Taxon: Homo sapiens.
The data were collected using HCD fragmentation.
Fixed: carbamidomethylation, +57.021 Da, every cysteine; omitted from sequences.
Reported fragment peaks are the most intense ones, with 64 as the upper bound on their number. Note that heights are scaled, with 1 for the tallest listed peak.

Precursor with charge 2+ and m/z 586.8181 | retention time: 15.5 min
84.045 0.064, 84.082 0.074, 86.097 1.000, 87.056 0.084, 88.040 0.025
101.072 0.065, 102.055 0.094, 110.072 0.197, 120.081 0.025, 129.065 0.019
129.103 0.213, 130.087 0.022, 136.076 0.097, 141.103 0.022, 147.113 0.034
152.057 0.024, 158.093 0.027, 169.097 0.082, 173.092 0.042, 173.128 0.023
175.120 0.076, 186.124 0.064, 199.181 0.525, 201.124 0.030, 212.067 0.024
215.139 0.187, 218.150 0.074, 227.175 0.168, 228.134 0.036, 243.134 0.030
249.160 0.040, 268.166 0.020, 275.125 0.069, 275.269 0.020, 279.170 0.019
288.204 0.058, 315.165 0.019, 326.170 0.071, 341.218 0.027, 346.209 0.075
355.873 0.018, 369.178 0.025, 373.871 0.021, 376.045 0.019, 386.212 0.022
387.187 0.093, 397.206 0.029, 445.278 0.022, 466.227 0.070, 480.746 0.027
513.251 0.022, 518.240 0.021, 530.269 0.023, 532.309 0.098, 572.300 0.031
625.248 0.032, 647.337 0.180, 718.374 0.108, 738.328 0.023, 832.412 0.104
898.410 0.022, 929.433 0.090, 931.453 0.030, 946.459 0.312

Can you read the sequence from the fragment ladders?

Precursor m/z 586.8181 at 2+ works out to 1171.622 Da neutral mass.

From the C-terminus, the y series, with water plus one proton (19.018) as its origin:
y1 147.113: +128.095 = K
y2 218.150: +71.037 = A
y3 346.209: +128.059 = Q
y4 445.278: +99.069 = V
y5 532.309: +87.031 = S
y6 647.337: +115.028 = D
y7 718.374: +71.037 = A
y8 832.412: +114.038 = N
y9 946.459: +114.047 = N
Step from the final y ion to the whole peptide (MH+): 226.17 = maybe L/I + L/I

The b series goes from the N-terminus, and its starting value is a proton (1.007):
b2 227.175: +226.168 = maybe L/I + L/I
b3 341.218: +114.043 = N

Combined: (226.168 Da)NNADSVQAK. These steps give only the mass of each gap.

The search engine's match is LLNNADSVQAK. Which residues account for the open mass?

LL accounts for the 226.168 gap (calc. 226.168).
The whole peptide comes to 1171.620 Da, against 1171.622 measured.

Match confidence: secure
Explained peaks: imm. L/I 86.097; a2 199.181; y9 946.459; y1-H2O 129.103; y6 647.337; b2 227.175; y7 718.374; y8 832.412; y5 532.309; y9-NH3 929.433; imm. N 87.056; y3 346.209; imm. K-NH3 84.082; y2 218.150; imm. Q 101.072; imm. Q-NH3 84.045; internal-LN 228.134; y1 147.113; y2-NH3 201.124; b3 341.218; imm. D 88.040; y4 445.278; y1-NH3 130.087; y6-H2O^2 315.165